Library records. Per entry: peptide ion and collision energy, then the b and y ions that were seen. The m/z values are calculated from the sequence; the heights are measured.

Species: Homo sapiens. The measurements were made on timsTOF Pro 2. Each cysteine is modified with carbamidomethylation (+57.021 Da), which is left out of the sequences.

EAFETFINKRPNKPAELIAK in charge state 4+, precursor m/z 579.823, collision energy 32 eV
1080.641; 73 y10 / 985.065; 69 y17^2+ / 920.544; 100 y16^2+ / 872.462; 39 b15^2+ / 870.020; 78 y15^2+ / 796.486; 63 y14^2+
741.451; 99 y7 / 739.944; 84 y13^2+ / 682.922; 98 y12^2+ / 573.361; 49 y5 / 444.318; 81 y4

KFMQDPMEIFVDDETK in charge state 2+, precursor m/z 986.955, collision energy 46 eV
1566.699; 50 y13 / 1438.641; 71 y12 / 1366.653; 48 b11 / 1323.614; 69 y11 / 1267.585; 87 b10 / 1120.517; 40 b9
1095.521; 26 y9 / 1007.432; 100 b8 / 966.478; 49 y8 / 853.394; 60 y7 / 747.349; 51 b6 / 706.325; 10 y6
650.297; 67 b5 / 607.257; 51 y5 / 492.230; 50 y4 / 377.203; 23 y3 / 276.171; 38 b2

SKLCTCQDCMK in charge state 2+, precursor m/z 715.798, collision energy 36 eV
1215.463; 62 y9 / 1153.443; 77 b9 / 1102.378; 100 y8 / 993.413; 64 b8 / 942.348; 58 y7 / 681.269; 78 y5

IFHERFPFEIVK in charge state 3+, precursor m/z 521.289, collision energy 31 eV
1203.595; 49 b9 / 1164.641; 97 y9 / 1035.599; 29 y8 / 879.497; 72 y7 / 830.431; 26 b6 / 732.429; 47 y6
724.888; 93 y11^2+ / 658.843; 88 b10^2+ / 651.354; 98 y10^2+ / 602.301; 99 b9^2+ / 582.824; 100 y9^2+ / 537.780; 9 b8^2+
488.308; 65 y4 / 415.719; 78 b6^2+ / 398.219; 34 b3 / 261.160; 81 b2 / 246.181; 71 y2

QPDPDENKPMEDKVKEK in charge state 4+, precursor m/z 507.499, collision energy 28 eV
1103.577; 52 y9 / 875.483; 67 y7 / 795.396; 10 y13^2+ / 746.441; 50 y6 / 682.268; 63 b6 / 673.361; 63 y11^2+
552.292; 100 y9^2+ / 503.766; 84 y8^2+ / 404.250; 71 y3 / 373.724; 100 y6^2+ / 276.155; 45 y2

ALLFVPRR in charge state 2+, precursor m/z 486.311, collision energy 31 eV
797.503; 43 b7 / 787.494; 100 y6 / 674.410; 39 y5 / 544.349; 49 b5 / 527.341; 34 y4 / 445.281; 74 b4
428.273; 41 y3 / 331.220; 70 y2

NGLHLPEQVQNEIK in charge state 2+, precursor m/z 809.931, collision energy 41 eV
1230.623; 100 b11 / 1197.647; 10 y10 / 1084.563; 38 y9 / 858.468; 48 y7 / 761.394; 42 b7 / 422.215; 22 b4

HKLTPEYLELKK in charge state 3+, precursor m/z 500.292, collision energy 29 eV
1224.662; 78 b10 / 1019.577; 57 y8 / 922.524; 80 y7 / 869.452; 11 b7 / 793.482; 52 y6 / 706.388; 72 b6
630.419; 88 y5 / 517.334; 52 y4 / 510.292; 100 y8^2+ / 388.292; 25 y3

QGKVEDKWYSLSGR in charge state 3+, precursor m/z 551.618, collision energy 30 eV
1240.596; 6 y10 / 1134.558; 6 b9 / 1111.553; 40 y9 / 996.526; 36 y8 / 971.495; 48 b8 / 868.431; 66 y7
785.415; 43 b7 / 762.894; 45 y13^2+ / 734.383; 64 y12^2+ / 682.352; 73 y6 / 657.320; 43 b6 / 620.801; 58 y10^2+
567.783; 84 b9^2+ / 556.280; 78 y9^2+ / 542.293; 60 b5 / 519.289; 69 y5 / 498.767; 57 y8^2+ / 486.251; 52 b8^2+
434.719; 60 y7^2+ / 432.257; 76 y4 / 413.251; 59 b4 / 319.172; 100 y3 / 232.140; 31 y2

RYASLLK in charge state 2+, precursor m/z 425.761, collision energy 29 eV
704.409; 94 b6 / 694.413; 28 y6 / 591.325; 78 b5 / 531.350; 38 y5 / 478.241; 84 b4 / 460.313; 72 y4
391.209; 50 b3 / 260.197; 100 y2

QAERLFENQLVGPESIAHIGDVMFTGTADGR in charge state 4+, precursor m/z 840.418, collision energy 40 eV
1547.727; 15 y15 / 1385.717; 69 b12 / 1328.696; 46 b11 / 1268.137; 62 b23^2+ / 1229.627; 55 b10 / 1226.547; 23 y12
1202.616; 42 b22^2+ / 1122.060; 69 y22^2+ / 1116.543; 17 b9 / 1067.058; 45 b19^2+ / 1065.518; 39 y21^2+ / 1054.499; 42 y10
1015.984; 100 y20^2+ / 988.485; 36 b8 / 987.473; 58 y19^2+ / 955.430; 51 y9 / 874.442; 40 b7 / 824.390; 48 y8
806.410; 64 b14^2+ / 745.399; 33 b6 / 693.362; 67 b12^2+ / 677.321; 48 y7 / 615.317; 71 b10^2+ / 576.274; 14 y6
558.775; 70 b9^2+ / 519.252; 27 y5 / 494.746; 20 b8^2+ / 485.247; 73 b4

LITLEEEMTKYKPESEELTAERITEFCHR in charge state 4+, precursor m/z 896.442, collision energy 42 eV
1378.163; 46 y22^2+ / 1351.681; 47 b11 / 1052.492; 56 y17^2+ / 1003.965; 40 y16^2+ / 939.444; 100 y15^2+ / 896.956; 24 b15^2+
895.928; 67 y14^2+ / 831.407; 79 y13^2+ / 740.392; 76 b12^2+ / 699.392; 37 b6 / 619.277; 41 y4 / 570.350; 30 b5
559.780; 22 y8^2+ / 328.223; 28 b3 / 227.175; 44 b2

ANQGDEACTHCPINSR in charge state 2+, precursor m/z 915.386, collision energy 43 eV
1454.579; 66 b13 / 1215.536; 38 y10 / 1084.411; 39 b10 / 984.468; 73 y8 / 883.420; 52 y7 / 846.305; 9 b8
746.361; 100 y6 / 615.237; 71 b6 / 586.331; 66 y5